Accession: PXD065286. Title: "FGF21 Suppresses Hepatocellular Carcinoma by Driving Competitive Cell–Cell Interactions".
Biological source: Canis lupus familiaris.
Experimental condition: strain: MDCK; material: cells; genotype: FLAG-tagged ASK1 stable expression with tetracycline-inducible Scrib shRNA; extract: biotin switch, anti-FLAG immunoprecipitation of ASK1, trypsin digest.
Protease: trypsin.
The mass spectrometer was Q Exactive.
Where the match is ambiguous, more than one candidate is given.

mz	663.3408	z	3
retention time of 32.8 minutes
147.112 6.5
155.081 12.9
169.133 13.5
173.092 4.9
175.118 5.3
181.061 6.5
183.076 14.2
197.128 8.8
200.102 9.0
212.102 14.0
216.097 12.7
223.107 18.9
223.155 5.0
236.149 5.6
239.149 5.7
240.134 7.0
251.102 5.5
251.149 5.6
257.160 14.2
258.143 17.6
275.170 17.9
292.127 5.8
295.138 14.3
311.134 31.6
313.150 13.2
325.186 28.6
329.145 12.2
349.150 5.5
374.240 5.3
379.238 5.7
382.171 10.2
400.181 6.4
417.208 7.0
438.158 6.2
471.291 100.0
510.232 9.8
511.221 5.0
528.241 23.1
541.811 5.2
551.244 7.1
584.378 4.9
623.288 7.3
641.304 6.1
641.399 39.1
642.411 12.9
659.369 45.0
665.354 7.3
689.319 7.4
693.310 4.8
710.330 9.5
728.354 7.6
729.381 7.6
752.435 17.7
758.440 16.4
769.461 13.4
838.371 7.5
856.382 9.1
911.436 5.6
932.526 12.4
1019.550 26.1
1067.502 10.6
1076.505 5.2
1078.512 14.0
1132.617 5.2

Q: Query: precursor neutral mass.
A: Using (m/z − 1.00728) × 3, the mass is 1987.001 Da.

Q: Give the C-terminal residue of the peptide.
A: Lysine (K)

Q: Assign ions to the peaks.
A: 147.11 y1; 169.13 internal PV-28; 173.09 a2; 183.08 b2-18; 197.13 internal PV; 200.10 internal AQ; 216.10 internal SQ; 223.11 internal SY-28; 236.15 y4^2+; 251.10 internal SY; 257.16 y2-18; 258.14 y2-17; 275.17 y2; 292.13 internal YQ; 295.14 internal QPS-18; 311.13 b3-18; 313.15 internal QPS; 325.19 internal PVQ; 329.15 b3; 349.15 internal YQG; 374.24 y3; 400.18 internal PSQS; 471.29 y4; 528.24 internal PSQSQ; 584.38 y5; 623.29 b6-18; 641.40 y6; 665.35 y12-18^2+; 729.38 y13-18^2+; 752.44 y7-17; 769.46 y7; 838.37 b8-18; 856.38 b8; 932.53 y8; 1019.55 y9; 1132.62 y10

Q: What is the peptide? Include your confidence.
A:
#1 EAQPSQSQISYQGLPVQK (99%)